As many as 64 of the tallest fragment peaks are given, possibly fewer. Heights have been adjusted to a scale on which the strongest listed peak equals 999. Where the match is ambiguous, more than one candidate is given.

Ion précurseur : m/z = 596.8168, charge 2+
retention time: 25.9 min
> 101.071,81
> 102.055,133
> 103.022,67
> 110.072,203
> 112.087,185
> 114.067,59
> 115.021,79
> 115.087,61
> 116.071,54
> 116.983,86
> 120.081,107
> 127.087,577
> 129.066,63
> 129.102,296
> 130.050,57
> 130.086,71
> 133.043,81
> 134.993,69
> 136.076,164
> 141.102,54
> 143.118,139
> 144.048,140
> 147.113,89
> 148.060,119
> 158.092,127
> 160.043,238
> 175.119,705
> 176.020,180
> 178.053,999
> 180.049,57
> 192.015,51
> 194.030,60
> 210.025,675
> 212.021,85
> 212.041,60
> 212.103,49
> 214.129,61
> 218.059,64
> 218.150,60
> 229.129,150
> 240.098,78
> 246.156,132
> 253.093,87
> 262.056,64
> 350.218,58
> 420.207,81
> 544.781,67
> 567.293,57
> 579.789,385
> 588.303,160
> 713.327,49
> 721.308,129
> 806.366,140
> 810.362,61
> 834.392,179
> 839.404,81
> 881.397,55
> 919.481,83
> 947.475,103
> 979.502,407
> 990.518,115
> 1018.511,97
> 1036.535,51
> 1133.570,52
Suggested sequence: (cam)-RPC(cam)SYLIAR (confidence 80%)
Observed mass: 1191.619 Da
Marked peaks:
  175.119 y1+
  246.156 y2+
  979.502 y8+
  214.129 b1+
  721.308 b5+
  834.392 b6+
  947.475 b7+
  1018.511 b8+
  158.092 y1-NH3+
  229.129 y2-NH3+
  919.481 a7+
  990.518 a8+
  588.303 p-NH3++
  112.087 R-NH3 immonium
  133.043 C(cam) immonium
  136.076 Y immonium

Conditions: The sample material stems from Macrostomum lignano. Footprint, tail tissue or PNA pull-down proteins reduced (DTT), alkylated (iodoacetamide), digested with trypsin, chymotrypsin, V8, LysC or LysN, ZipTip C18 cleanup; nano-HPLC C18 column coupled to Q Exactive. The sample: strain: DV1; material: adhesive footprints. Enzyme used for proteolysis: trypsin. Instrument: Q Exactive, HCD.